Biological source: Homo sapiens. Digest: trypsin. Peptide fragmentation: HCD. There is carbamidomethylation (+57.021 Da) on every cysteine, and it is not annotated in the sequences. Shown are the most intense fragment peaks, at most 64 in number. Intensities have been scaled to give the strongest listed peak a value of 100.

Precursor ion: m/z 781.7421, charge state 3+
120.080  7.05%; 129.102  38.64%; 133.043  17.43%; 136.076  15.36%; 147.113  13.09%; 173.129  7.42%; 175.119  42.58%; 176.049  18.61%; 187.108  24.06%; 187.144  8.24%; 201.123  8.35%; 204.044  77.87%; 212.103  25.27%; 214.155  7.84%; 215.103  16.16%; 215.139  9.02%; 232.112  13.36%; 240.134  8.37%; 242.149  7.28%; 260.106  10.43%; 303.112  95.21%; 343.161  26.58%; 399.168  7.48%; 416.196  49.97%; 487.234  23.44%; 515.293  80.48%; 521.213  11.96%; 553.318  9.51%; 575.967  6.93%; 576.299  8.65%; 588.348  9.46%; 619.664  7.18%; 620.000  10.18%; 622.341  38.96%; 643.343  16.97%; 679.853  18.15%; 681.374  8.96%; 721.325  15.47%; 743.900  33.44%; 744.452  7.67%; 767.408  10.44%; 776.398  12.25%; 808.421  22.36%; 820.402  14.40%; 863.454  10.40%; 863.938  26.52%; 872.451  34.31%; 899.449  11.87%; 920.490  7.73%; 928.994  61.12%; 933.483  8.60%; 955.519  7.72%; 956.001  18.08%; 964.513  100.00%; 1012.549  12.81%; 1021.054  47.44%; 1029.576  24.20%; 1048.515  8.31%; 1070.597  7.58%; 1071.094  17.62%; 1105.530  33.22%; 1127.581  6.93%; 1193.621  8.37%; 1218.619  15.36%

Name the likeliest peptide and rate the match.
(carb)-CVIALQEKDVDGLDRTAGAIR
Match probability: 99%

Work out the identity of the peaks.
{"y1": 175.119, "y6": 588.348, "y7": 744.452, "y10": 1029.576, "y10++": 515.293, "y12++": 622.341, "y13++": 679.853, "y14++": 743.900, "y15++": 808.421, "y16++": 872.451, "y17++": 928.994, "y18++": 964.513, "y18+++": 643.343, "y19++": 1021.054, "y20++": 1070.597, "b1": 204.044, "b2": 303.112, "b3": 416.196, "b4": 487.234, "y10-NH3": 1012.549, "y11-NH3": 1127.581, "y16-H2O++": 863.454, "y16-NH3++": 863.938, "y17-NH3++": 920.490, "y18-NH3++": 956.001, "a1": 176.049, "internal-DV-CO": 187.108, "internal-LQ-CO": 214.155, "internal-DV": 215.103, "internal-LQ": 242.149, "C(cam) immonium": 133.043, "y20++ M+1": 1071.094}